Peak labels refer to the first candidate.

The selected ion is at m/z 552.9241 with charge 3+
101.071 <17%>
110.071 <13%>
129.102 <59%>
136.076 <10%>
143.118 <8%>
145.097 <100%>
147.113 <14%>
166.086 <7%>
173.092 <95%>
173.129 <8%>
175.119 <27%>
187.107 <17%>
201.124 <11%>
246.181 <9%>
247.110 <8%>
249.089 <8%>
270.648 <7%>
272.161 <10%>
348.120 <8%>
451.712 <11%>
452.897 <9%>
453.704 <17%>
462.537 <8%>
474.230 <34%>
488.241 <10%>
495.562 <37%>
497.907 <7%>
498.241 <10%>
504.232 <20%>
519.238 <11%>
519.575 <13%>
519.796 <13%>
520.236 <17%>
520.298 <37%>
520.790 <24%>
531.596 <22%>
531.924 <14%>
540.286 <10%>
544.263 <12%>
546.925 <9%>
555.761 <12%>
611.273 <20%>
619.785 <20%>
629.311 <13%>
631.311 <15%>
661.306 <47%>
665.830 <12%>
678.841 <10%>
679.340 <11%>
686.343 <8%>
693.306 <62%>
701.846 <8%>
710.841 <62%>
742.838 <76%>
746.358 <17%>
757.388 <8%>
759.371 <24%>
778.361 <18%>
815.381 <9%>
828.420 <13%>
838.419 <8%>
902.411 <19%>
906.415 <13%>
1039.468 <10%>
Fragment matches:
- 175.119: y1+
- 540.286: y4+
- 270.648: y4++
- 815.381: y7+
- 902.411: y8+
- 451.712: y8++
- 1039.468: y9+
- 520.236: y9++
- 555.761: y10++
- 619.785: y11++
- 693.306: y12++
- 462.537: y12+++
- 742.838: y13++
- 495.562: y13+++
- 778.361: y14++
- 519.238: y14+++
- 173.092: b2+
- 272.161: b3+
- 838.419: y8-CH4SO+
- 488.241: y9-CH4SO++
- 611.273: y11-NH3++
- 661.306: y12-CH4SO++
- 710.841: y13-CH4SO++
- 746.358: y14-CH4SO++
- 145.097: a2+
- 546.925: precursor-H2O+++
- 247.110: internal-VM[Oxidation]
- 101.071: imm. Q
- 110.071: imm. H
- 519.575: y14+++ isotope
Assignment: TAVM[Oxidation]QAHSAGM[Oxidation]HLDR (near certain, 99%)
PTMs: oxidation on M4 and oxidation on M11
Explained intensity: 61%
Bond coverage: 10 of 14
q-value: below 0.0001
Order taken from the database: A9-M11, H12-D14

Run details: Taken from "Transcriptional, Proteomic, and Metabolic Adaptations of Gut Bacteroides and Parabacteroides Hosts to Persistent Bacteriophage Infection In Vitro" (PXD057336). Protease: trypsin. The fragmentation method was HCD, and the measurements were made on Orbitrap Exploris 480.